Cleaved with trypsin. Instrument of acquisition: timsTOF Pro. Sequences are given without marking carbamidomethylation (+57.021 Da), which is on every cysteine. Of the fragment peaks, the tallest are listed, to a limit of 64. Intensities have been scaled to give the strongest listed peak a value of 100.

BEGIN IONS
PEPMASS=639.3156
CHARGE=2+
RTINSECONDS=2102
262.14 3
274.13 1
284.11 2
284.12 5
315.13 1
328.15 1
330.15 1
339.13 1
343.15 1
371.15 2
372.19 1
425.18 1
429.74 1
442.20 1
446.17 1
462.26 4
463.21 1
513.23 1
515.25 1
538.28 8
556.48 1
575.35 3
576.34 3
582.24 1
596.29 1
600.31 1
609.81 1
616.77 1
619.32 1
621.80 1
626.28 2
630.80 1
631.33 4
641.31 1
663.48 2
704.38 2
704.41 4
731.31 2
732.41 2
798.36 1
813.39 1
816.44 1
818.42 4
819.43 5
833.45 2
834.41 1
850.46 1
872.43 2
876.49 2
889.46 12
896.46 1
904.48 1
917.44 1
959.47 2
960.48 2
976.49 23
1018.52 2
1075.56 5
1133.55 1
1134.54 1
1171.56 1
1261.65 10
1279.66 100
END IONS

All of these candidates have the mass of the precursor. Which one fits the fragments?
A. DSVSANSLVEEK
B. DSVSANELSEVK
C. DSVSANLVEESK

Candidate B.

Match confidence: 99%
Labelled peaks: 274.13 [a3] | 284.12 [b3-18] | 315.13 [internal ANE] | 371.15 [b4-18] | 372.19 [internal VSAN] | 442.20 [b5-18] | 462.26 [y4] | 538.28 [y10(2+)] | 575.35 [y5] | 630.80 [parent-17(2+)] | 704.38 [y6] | 798.36 [b8-18] | 818.42 [y7] | 872.43 [y8-17] | 889.46 [y8] | 959.47 [y9-17] | 976.49 [y9] | 1075.56 [y10]